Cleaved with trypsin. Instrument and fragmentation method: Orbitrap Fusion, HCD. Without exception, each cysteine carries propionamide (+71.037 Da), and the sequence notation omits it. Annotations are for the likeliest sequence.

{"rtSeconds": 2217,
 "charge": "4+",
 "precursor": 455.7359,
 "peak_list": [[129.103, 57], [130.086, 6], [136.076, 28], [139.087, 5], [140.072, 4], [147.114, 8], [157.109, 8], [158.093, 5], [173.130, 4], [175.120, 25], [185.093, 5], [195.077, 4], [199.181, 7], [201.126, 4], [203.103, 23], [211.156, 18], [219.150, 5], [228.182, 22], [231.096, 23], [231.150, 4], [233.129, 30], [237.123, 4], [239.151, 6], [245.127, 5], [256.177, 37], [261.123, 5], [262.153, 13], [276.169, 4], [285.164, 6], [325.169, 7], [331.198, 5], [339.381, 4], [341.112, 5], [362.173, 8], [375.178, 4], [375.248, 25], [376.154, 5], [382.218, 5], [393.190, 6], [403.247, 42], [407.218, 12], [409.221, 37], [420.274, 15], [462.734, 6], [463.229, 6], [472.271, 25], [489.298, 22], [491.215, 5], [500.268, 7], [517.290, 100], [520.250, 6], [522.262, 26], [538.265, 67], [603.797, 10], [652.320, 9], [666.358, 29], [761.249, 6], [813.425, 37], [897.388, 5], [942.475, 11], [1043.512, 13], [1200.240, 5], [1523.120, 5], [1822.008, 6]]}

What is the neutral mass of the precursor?
The calculation (m/z − 1.00728) × 4 returns 1818.914 Da.

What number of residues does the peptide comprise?
It has 14 residues.

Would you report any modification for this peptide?
No, none.

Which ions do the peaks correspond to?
{"y1": 175.120, "y2": 262.153, "y3": 409.221, "y4": 538.265, "y5": 666.358, "y6": 813.425, "y6^2": 407.218, "y7": 942.475, "y8": 1043.512, "y8^2": 522.262, "y9^2": 603.797, "y10^2": 652.320, "b2": 256.177, "b3": 403.247, "b4": 517.290, "y1-H2O": 157.109, "y1-NH3": 158.093, "y2-NH3": 245.127, "y4-H2O": 520.250, "y4-NH3^2": 261.123, "y5-NH3^2": 325.169, "y7-H2O^2": 462.734, "y7-NH3^2": 463.229, "b2-NH3": 239.151, "b4-NH3": 500.268, "a2": 228.182, "a3": 375.248, "a4": 489.298, "int(TE-CO)": 203.103, "int(TE)": 231.096, "int(FK)": 276.169, "int(PYT)": 362.173, "int(PYTE)": 491.215, "immonium Y": 136.076}

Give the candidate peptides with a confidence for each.
RVFNPYTEFKEFSR
Chance of being right: 99%